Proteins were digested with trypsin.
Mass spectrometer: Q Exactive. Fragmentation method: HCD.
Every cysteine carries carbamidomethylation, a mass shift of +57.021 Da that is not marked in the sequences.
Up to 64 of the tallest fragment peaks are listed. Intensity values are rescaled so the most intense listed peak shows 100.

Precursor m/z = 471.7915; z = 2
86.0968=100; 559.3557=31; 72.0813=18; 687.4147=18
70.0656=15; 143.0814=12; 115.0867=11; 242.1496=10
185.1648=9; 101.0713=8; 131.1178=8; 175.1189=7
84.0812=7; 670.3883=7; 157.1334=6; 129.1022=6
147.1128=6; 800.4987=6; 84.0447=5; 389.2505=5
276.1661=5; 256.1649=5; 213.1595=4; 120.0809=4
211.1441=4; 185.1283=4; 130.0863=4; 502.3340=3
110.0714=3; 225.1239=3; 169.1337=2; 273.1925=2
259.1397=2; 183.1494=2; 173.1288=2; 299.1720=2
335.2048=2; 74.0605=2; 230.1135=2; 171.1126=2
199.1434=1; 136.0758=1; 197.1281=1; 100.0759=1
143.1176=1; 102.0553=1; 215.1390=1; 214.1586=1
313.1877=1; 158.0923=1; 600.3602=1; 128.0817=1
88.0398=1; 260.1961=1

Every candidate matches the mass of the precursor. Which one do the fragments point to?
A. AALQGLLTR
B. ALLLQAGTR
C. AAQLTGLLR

A.

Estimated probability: 99%
Assigned peaks: Imm-T at 74.0605, Imm-Q-NH3 at 84.0447, Imm-L/I at 86.0968, Imm-Q at 101.0713, a2+ at 115.0867, b2+ at 143.0814, GL-CO internal at 143.1176, AL-CO internal at 157.1334, y1-NH3+ at 158.0923, GL internal at 171.1126, y1+ at 175.1189, AL internal at 185.1283, LT-H2O internal at 197.1281, LT internal at 215.1390, LQ internal at 242.1496, b3+ at 256.1649, y2-NH3+ at 259.1397, y2+ at 276.1661, LQG internal at 299.1720, ALQ internal at 313.1877, y6-H2O++ at 335.2048, y3+ at 389.2505, y4+ at 502.3340, y5+ at 559.3557, y6-NH3+ at 670.3883, y6+ at 687.4147, y7+ at 800.4987